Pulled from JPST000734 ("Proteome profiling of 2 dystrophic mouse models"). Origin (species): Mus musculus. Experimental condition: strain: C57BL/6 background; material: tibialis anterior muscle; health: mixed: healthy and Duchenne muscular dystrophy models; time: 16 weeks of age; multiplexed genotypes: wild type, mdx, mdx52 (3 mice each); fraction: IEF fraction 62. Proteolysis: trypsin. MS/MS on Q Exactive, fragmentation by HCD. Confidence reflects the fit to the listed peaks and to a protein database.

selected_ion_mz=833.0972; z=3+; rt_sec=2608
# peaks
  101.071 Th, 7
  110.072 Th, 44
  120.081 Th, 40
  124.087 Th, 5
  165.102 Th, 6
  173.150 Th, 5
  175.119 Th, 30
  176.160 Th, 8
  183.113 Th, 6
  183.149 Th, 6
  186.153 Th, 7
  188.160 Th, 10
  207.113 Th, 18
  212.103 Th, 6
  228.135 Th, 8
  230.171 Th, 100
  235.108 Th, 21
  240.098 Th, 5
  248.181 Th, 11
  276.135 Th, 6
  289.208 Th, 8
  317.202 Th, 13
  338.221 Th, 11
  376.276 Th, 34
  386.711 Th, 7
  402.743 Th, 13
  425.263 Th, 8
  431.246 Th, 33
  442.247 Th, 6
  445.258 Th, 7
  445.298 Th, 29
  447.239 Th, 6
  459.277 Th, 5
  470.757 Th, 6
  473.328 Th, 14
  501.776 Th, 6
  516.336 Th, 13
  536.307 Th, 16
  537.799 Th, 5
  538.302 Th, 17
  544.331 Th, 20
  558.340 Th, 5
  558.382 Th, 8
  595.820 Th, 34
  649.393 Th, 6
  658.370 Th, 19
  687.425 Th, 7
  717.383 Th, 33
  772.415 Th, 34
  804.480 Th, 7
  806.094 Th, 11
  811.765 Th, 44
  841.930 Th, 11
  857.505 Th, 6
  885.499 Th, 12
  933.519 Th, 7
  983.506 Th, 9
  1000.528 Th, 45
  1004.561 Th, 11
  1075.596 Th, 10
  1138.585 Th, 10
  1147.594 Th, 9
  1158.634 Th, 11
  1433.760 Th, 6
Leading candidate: (+229.16)-SNLNNIDFQM(+15.99)AAEEE(+14.02)K(+229.16)R, 70%; alternatively (+229.16)-SNLNNIDFQM(+15.99)AAEE(+14.02)EK(+229.16)R, 20%
The doubt is over which residue is modified.
Peaks accounted for for the first candidate: y1 +R at 175.119, y3 2+ +E(+14.02)K(+229.16) at 338.221, y4 +E at 804.480, y4 2+ at 402.743, y5 +E at 933.519, y6 +A at 1004.561, y7 +A at 1075.596, y7 2+ at 538.302, b1 +(+229.16)-S at 317.202, b2 +N at 431.246, b3 +L at 544.331, b4 +N at 658.370, b5 +N at 772.415, b6 +I at 885.499, b7 +D at 1000.528, b8 +F at 1147.594, y8-CH4SO at 1158.634, y10-CH4SO at 1433.760, b7-NH3 at 983.506, a1 at 289.208, a3 at 516.336, a6 at 857.505, p-CH4SO 3+ at 811.765, imm Q at 101.071, imm F at 120.081, tag ion at 230.171